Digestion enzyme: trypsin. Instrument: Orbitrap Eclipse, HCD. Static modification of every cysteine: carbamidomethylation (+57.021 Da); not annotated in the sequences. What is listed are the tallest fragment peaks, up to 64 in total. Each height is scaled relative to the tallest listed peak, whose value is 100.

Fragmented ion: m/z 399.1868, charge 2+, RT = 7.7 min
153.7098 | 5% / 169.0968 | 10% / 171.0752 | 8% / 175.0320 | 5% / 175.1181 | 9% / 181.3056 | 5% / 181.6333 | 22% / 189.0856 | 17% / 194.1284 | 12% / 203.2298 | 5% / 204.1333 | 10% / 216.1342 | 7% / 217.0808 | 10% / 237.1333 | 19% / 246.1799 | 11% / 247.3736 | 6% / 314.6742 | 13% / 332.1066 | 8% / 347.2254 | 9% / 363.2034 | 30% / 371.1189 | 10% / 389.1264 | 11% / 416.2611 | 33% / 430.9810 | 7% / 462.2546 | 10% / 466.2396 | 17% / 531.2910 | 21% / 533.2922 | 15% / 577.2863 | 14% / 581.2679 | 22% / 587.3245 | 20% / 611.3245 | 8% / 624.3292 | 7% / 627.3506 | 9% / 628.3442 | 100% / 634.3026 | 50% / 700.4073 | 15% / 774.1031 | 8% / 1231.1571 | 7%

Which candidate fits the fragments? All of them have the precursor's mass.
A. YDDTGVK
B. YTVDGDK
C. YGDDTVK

C = YGDDTVK.

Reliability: firm, 99%
What each peak is:
246.1799: y2
347.2254: y3
462.2546: y4
577.2863: y5
634.3026: y6